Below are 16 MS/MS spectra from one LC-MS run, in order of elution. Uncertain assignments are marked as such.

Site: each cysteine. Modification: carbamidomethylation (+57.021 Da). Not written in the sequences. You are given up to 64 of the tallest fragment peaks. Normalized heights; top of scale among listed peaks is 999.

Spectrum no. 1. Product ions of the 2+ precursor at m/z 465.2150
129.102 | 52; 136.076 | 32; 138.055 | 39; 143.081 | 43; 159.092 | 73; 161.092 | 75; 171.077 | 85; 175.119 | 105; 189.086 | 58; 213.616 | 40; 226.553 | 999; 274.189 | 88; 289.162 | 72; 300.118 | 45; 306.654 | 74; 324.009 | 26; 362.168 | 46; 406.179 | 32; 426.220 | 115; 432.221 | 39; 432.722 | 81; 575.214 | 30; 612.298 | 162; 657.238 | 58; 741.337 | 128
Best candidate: STEWHNR, 0.99
Annotated peaks: 612.30 is y4, 741.34 is y5, 426.22 is y3, 175.12 is y1, 171.08 is b2-H2O, 161.09 is a2, 306.65 is y4²⁺, 159.09 is imm. W, 289.16 is y2, 189.09 is b2, 362.17 is y5-H2O²⁺, 300.12 is b3-H2O

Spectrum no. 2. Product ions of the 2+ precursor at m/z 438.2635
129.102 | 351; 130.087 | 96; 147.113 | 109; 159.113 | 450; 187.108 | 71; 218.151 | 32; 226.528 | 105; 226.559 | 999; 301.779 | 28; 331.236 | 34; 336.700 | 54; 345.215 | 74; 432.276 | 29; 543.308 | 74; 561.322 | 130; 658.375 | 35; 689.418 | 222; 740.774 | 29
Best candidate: SVKETLAK, 0.99
Annotated peaks: 159.11 is a2, 129.10 is y1-H2O, 689.42 is y6, 561.32 is y5, 147.11 is y1, 130.09 is y1-NH3, 543.31 is y5-H2O, 345.22 is y6²⁺, 187.11 is b2, 336.70 is y6-NH3²⁺, 658.38 is b6, 331.24 is y3, 218.15 is y2, 432.28 is y4

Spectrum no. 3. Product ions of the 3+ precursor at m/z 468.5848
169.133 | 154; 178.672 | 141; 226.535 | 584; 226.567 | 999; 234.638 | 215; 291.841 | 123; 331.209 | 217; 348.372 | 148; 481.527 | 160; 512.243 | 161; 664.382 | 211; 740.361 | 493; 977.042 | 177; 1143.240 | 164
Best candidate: RPEEIDPVHVGR, 0.90
Annotated peaks: 740.36 is b6, 331.21 is y3, 234.64 is y4²⁺, 664.38 is y6, 512.24 is b4

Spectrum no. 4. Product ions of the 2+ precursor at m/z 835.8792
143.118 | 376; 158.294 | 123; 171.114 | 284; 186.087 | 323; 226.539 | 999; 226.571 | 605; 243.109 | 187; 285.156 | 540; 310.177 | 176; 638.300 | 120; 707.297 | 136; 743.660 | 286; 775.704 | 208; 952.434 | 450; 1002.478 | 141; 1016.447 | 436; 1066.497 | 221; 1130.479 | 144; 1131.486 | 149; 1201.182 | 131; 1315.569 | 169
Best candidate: AVNAGQNPTM(ox)M(ox)DVYK, 0.90
Annotated peaks: 285.16 is b3, 1016.45 is y8, 143.12 is a2, 171.11 is b2, 243.11 is int. NAG, 310.18 is y2, 1315.57 is y11, 1131.49 is y9 13C, 1130.48 is y9

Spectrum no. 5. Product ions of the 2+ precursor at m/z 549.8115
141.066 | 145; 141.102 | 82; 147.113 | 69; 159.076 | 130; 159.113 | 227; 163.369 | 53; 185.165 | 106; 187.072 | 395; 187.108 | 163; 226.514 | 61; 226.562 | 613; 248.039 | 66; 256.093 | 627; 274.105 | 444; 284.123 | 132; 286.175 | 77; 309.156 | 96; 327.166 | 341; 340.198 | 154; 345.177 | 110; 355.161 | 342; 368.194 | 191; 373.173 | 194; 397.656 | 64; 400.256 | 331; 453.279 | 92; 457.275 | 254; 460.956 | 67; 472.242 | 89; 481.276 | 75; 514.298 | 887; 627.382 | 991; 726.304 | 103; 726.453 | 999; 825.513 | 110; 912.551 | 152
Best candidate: ADSVVIGGPGVK, 0.99
Annotated peaks: 726.45 is y8, 627.38 is y7, 514.30 is y6, 256.09 is b3-H2O, 274.11 is b3, 187.07 is b2, 355.16 is b4-H2O, 400.26 is y4, 457.28 is y5, 159.11 is int. SV-CO, 373.17 is b4, 187.11 is int. SV, 912.55 is y10, 159.08 is a2, 825.51 is y9, 345.18 is a4, 472.24 is b5, 286.18 is y3-NH3, 147.11 is y1

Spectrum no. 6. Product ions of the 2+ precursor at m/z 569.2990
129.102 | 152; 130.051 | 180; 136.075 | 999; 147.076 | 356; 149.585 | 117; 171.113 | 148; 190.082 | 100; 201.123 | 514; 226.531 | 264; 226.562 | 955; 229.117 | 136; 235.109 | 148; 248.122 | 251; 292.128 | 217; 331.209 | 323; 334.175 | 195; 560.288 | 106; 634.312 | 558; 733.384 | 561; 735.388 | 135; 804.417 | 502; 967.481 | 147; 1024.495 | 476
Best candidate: IGYAVSTDGVR, 0.99
Annotated peaks: 136.08 is imm. Y, 733.38 is y7, 634.31 is y6, 804.42 is y8, 1024.50 is y10, 331.21 is y3, 292.13 is int. GYA, 334.18 is b3, 235.11 is int. YA, 171.11 is b2, 967.48 is y9, 560.29 is p-H2O²⁺

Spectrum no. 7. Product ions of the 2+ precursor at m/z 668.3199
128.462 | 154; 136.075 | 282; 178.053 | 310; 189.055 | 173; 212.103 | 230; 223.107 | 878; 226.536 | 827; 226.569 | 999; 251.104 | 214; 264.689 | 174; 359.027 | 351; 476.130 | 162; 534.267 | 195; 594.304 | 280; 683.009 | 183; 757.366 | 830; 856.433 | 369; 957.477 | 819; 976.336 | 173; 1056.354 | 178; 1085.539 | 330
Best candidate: SYQTVYTNGFR, 0.99
Annotated peaks: 223.11 is a2, 757.37 is y6, 957.48 is y8, 856.43 is y7, 1085.54 is y9, 136.08 is imm. Y, 594.30 is y5, 251.10 is b2, 534.27 is y9-H2O²⁺

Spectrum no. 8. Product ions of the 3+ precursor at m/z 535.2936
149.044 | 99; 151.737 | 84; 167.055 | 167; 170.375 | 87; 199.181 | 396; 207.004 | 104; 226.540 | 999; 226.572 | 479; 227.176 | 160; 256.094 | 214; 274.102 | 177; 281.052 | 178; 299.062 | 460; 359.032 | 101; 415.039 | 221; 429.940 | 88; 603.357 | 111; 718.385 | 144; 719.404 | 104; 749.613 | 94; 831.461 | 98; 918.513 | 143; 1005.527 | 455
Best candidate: LLDSAVSSLDSNVRK, 0.90
Annotated peaks: 1005.53 is y9, 199.18 is a2, 256.09 is int. DSA-H2O, 274.10 is int. DSA, 227.18 is b2, 718.39 is y6, 918.51 is y8, 603.36 is y5, 831.46 is y7

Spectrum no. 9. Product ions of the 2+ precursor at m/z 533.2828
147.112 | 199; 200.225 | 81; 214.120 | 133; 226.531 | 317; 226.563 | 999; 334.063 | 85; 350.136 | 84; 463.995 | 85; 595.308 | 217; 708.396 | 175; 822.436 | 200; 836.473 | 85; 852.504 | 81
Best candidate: GSVNIADYVK, 0.90
Annotated peaks: 595.31 is y5, 822.44 is y7, 147.11 is y1, 708.40 is y6, 350.14 is int. ADY

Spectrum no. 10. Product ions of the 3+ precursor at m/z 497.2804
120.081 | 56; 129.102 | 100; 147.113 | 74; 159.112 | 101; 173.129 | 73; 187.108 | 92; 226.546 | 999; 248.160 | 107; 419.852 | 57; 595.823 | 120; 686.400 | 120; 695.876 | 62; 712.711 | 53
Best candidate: VSLGGFDKPEVLTK, 0.90
Annotated peaks: 595.82 is y11²⁺, 686.40 is y6, 248.16 is y2, 159.11 is a2, 129.10 is y1-H2O, 187.11 is b2, 147.11 is y1, 695.88 is y13²⁺, 120.08 is imm. F

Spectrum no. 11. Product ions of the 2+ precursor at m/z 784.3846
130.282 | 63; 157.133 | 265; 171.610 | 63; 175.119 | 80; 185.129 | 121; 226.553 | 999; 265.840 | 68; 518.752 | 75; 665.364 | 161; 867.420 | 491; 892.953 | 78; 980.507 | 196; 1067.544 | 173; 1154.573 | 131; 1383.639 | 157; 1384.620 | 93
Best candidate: ALDNSSISDVEYVR, 0.99
Annotated peaks: 867.42 is y7, 157.13 is a2, 980.51 is y8, 1067.54 is y9, 665.36 is y5, 1383.64 is y12, 1154.57 is y10, 185.13 is b2, 175.12 is y1

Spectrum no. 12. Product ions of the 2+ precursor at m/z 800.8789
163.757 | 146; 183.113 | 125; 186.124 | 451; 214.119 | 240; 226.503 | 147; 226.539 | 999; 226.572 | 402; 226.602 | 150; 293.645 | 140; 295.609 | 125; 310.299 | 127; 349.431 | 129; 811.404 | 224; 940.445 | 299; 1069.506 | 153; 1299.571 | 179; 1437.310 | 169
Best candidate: TSLTEEEFFENVR, 0.90
Annotated peaks: 940.45 is y7, 811.40 is y6, 1299.57 is y10, 1069.51 is y8

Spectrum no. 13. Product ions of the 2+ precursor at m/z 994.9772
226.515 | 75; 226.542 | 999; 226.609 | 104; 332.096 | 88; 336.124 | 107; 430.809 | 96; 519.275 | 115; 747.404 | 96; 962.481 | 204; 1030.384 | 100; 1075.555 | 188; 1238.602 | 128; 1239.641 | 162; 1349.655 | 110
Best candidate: STGYDVQYINTIDSLDGK, 0.60
Annotated peaks: 962.48 is y9, 1075.56 is y10, 1238.60 is y11, 519.28 is y5, 1349.66 is y12-NH3

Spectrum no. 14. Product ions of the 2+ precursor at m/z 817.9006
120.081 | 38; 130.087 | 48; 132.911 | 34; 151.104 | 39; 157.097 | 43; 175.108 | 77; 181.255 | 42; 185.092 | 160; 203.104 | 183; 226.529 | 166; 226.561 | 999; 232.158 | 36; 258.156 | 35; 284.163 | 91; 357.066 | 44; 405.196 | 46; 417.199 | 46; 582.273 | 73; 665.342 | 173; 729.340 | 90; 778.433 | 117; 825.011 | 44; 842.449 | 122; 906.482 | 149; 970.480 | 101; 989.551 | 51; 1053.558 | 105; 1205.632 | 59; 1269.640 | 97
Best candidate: TTVDTFQIFLM(ox)M(ox)R, 0.90
Annotated peaks: 203.10 is b2, 665.34 is y5-CH4SO, 185.09 is b2-H2O, 906.48 is y7-CH4SO, 778.43 is y6-CH4SO, 1053.56 is y8-CH4SO, 970.48 is y7, 284.16 is b3-H2O, 729.34 is y5, 175.11 is a2, 582.27 is y4, 417.20 is b4, 120.08 is imm. F, 258.16 is y2-CH4SO

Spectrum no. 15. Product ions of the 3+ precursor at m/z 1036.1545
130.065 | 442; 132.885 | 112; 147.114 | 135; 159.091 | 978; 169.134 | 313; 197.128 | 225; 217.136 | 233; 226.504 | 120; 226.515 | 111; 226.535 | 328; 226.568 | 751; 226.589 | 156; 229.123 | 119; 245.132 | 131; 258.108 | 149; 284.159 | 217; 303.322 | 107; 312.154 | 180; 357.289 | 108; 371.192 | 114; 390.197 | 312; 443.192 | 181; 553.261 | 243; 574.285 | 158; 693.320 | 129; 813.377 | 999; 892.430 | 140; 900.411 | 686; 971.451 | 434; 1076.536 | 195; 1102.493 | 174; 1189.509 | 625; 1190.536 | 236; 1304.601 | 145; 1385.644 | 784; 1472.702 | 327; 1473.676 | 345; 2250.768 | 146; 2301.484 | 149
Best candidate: MIDTLFNGLAVEQW(ox)SPVSMASPYYNEK, 0.99
Annotated peaks: 813.38 is y6, 159.09 is imm. W, 1385.64 is y12, 900.41 is y7, 1189.51 is y10, 971.45 is y8, 1472.70 is y13, 169.13 is int. PV-CO, 390.20 is y3, 553.26 is y4, 217.14 is a2, 197.13 is int. PV, 284.16 is int. SPV, 1076.54 is b10, 443.19 is b4-H2O, 1102.49 is y9, 574.29 is b5, 258.11 is int. EQ, 892.43 is b8, 147.11 is y1, 245.13 is b2, 693.32 is y12²⁺, 371.19 is int. SPVS

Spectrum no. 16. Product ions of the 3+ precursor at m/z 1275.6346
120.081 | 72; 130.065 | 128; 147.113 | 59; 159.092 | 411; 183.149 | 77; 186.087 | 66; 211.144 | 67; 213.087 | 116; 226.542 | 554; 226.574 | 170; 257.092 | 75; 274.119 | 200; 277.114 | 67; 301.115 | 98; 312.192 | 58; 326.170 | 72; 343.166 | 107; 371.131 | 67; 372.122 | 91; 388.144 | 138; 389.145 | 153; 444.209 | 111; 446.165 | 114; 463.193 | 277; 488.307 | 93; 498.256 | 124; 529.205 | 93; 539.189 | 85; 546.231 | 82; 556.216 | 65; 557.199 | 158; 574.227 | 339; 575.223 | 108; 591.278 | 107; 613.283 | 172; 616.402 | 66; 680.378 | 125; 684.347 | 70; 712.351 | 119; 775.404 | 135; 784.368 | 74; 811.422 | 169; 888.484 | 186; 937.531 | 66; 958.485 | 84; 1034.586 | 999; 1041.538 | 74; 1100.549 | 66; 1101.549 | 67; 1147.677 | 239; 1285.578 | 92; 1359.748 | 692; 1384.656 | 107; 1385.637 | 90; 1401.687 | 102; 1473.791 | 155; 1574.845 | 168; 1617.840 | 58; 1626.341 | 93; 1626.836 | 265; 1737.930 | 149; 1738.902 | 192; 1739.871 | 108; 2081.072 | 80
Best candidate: WSDGQPLTADDVVFTLNDIYTNPDIPSSFKDILK, 0.99
Annotated peaks: 1034.59 is y9, 1359.75 is y12, 159.09 is imm. W, 574.23 is b5, 1626.84 is y29²⁺ 13C, 1147.68 is y10, 274.12 is b2, 613.28 is int. PLTADD, 1574.85 is y14, 557.20 is b5-NH3, 1473.79 is y13, 389.15 is b3, 1737.93 is y15, 388.14 is int. SDGQ, 680.38 is y12²⁺, 498.26 is int. PLTAD, 213.09 is int. PD, 446.17 is b4, 444.21 is int. TLND, 1384.66 is b13, 301.12 is int. DGQ, 488.31 is y4, 1626.34 is y29²⁺, 1285.58 is b12, 546.23 is a5, 183.15 is int. PL-CO, 784.37 is b7, 326.17 is int. PDI, 120.08 is imm. F, 211.14 is int. PL, 371.13 is b3-H2O, 937.53 is y8, 616.40 is y5, 186.09 is int. GQ, 556.22 is b5-H2O, 147.11 is y1, 312.19 is int. PLT, 1617.84 is y29-NH3²⁺

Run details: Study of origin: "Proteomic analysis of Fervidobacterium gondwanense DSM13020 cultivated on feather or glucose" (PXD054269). Sample species: Fervidobacterium gondwanense DSM 13020. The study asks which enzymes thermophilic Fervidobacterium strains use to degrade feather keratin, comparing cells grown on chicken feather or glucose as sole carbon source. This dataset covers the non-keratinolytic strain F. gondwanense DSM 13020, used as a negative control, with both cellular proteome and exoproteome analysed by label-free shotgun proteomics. The sample: strain: DSM 13020; genome: CP126501. Protease for the digest: trypsin. The measurements were made on Orbitrap Exploris 480.